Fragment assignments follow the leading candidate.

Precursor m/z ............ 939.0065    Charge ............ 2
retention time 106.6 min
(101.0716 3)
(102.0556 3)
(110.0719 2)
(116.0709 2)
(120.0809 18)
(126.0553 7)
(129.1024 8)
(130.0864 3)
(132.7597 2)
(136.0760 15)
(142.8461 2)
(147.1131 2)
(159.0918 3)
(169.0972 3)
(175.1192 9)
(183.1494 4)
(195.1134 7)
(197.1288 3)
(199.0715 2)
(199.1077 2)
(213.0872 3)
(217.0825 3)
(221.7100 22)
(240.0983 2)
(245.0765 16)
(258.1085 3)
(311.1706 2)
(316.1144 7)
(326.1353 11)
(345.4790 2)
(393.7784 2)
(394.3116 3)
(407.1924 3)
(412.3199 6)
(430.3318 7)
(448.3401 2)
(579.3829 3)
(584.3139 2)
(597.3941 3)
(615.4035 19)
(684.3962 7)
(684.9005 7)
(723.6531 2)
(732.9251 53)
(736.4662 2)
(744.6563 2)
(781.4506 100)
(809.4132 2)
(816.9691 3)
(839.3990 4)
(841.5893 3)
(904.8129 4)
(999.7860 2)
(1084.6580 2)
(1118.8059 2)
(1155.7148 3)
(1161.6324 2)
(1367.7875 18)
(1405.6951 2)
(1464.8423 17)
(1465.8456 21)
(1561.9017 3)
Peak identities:
ion	m/z
y(1) +R	175.1192
y(7)	841.5893
y(10) +AQD	1155.7148
y(12) +PD	1367.7875
y(12)^2+	684.3962
y(13) +P	1464.8423
y(13)^2+	732.9251
y(14) +P	1561.9017
y(14)^2+	781.4506
y(15)^2+ +A	816.9691
b(2) +DE	245.0765
b(3) +A	316.1144
a(2)	217.0825
int. AP	169.0972
int. PP	195.1134
int. PD	213.0872
int. PPPD	407.1924
immonium Q	101.0716
immonium E	102.0556
y(12)^2+ iso1	684.9005
y(13) iso1	1465.8456
Leading candidate: DEAPPPDAQDLITLLLR
Confidence: near certain, 99%
Share of listed intensity explained: 61%; Bond coverage: 7 of 16; Organism: Homo sapiens

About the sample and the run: In terms of species, the sample is from Homo sapiens. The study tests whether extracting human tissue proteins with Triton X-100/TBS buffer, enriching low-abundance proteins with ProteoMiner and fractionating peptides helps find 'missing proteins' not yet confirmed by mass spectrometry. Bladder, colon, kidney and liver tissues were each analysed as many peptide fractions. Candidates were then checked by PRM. Digestion enzyme: trypsin. Dissociation method: HCD.